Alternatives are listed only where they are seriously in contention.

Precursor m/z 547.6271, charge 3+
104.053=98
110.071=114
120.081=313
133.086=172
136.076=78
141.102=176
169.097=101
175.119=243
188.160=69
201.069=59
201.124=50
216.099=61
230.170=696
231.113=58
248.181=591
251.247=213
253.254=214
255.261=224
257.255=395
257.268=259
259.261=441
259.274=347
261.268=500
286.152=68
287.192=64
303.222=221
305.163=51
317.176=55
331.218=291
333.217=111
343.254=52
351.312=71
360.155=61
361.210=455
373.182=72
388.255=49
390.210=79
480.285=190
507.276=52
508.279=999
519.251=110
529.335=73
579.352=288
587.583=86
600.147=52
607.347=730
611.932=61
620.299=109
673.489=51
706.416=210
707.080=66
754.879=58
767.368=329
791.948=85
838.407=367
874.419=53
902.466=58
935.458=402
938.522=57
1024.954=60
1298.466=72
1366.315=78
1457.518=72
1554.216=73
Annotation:
mz,ion
104.05,immonium M
120.08,immonium F
141.10,internal PA-CO
169.10,internal PA
175.12,y1
216.10,internal SQ
230.17,tag ion
286.15,y2-NH3
333.22,a1
361.21,b1
373.18,y3-NH3
390.21,y3
480.29,a2
508.28,b2
519.25,y4
579.35,a3
607.35,b3
620.30,y5
706.42,b4
767.37,y6
838.41,y7
935.46,y8
Proposed sequence: (tmt)-MFVVPAFTESQR (0.99)
PTMs: a TMT 6/10/11-plex tag on the N-terminus | Molecular formula: C72[13C]4H118N17[15N]O20S | Monoisotopic mass: 1639.8595 Da | Mass error: -0.0 ppm | Intensity explained: 52% | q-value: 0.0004 | Organism: Mytilus galloprovincialis | Precursor neutral mass: 1639.859 Da | Residues whose order the peaks leave open: S10-Q11

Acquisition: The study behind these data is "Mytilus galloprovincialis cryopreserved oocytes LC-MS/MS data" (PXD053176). organism=Mytilus galloprovincialis. The sample: material: oocytes; multiplexed conditions: seawater control, DMSO 1.5 M, ethylene glycol 1.5 M, each cryoprotectant with flash freezing or monitored slow freezing; fraction: 8. Enzyme used for proteolysis: trypsin. Spectrometer: LTQ Orbitrap Elite.